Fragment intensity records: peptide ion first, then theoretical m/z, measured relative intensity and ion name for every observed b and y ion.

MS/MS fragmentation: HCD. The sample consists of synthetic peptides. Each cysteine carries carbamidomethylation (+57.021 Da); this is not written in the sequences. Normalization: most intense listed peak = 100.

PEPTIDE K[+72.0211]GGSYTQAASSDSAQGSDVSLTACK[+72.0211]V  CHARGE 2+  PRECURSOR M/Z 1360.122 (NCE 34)
315.17	15	b3
318.20	100	y2
402.20	9	b4
865.41	25	b8
936.44	17	b9
1023.47	10	b10
1511.66	10	b15

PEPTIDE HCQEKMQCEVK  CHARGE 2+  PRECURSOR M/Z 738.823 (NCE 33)
147.11	100	y1
246.18	87	y2
375.22	23	y3
590.28	5	y9(2+)
663.31	4	y5
1102.42	68	b8
1231.47	95	b9
1330.53	22	b10
1339.58	80	y10

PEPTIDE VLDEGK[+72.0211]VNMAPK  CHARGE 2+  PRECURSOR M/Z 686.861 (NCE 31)
147.11	61	y1
213.16	61	b2
244.17	100	y2
315.20	45	y3
328.19	23	b3
430.24	1	y7(2+)
446.24	16	y4
457.23	11	b4
458.75	7	y8(2+)
464.24	1	b8(2+)
514.25	3	b5
523.27	6	y9(2+)
529.76	5	b9(2+)
560.29	36	y5
580.78	4	y10(2+)
659.35	49	y6
714.37	9	b6
859.47	14	y7
916.49	43	y8
927.48	5	b8
1045.53	35	y9
1129.56	7	b10
1160.56	81	y10
1273.65	6	y11

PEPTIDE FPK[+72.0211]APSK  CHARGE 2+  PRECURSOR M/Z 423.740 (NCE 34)
147.11	23	y1
234.14	13	y2
245.13	5	b2
331.20	59	y3
350.21	100	y6(2+)
402.23	39	y4
445.24	16	b3
516.28	12	b4
602.35	33	y5
699.40	42	y6